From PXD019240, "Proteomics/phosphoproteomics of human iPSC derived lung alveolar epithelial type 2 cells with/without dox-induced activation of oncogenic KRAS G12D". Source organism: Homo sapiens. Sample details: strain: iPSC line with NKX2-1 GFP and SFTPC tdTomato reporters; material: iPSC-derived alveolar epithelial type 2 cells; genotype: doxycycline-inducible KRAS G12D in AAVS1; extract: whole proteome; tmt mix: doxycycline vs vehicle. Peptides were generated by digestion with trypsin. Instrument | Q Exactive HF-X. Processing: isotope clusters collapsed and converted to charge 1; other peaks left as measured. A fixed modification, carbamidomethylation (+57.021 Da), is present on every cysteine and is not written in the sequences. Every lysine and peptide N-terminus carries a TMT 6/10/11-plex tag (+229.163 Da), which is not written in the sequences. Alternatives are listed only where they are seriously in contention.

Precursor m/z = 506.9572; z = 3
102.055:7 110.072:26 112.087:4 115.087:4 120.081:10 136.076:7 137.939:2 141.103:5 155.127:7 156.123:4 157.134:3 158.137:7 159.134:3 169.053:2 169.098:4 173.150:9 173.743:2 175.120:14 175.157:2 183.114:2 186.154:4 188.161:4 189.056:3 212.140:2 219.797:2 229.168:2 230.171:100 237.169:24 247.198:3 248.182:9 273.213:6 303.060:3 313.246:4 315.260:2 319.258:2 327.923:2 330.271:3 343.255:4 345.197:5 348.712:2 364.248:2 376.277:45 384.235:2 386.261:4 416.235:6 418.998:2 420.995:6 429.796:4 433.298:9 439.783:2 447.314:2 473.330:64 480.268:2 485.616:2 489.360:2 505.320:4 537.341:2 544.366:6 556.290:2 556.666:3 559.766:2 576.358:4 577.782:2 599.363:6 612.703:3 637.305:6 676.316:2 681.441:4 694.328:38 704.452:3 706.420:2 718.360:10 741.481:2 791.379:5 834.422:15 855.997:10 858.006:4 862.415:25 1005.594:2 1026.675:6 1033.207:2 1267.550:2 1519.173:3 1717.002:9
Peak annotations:
m/z 376.277: y1 +K
m/z 473.330: y2 +P
m/z 237.169: y2²⁺
m/z 544.366: y3 +A
m/z 345.197: b1 +D
m/z 637.305: b3 +YE
m/z 694.328: b4 +G
m/z 791.379: b5 +P
m/z 862.415: b6 +A
m/z 676.316: b4-H2O
m/z 480.268: a2
m/z 834.422: a6
m/z 102.055: Imm-E
m/z 136.076: Imm-Y
m/z 230.171: intact tag
ID: DYEGPAIAPK
Confidence: 99%
Alternatives: none close
Formula: C64[13C]8H113N13[15N]2O20
Calculated mass: 1517.8495 Da
Error: +0.2 ppm
Matched intensity: 54%
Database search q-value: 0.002
Protein: Kinesin-like protein KIF3B (KIF3B, O15066)
Taxon: Homo sapiens
Precursor neutral mass: 1517.850 Da
Stretches of unproven order: Y2-E3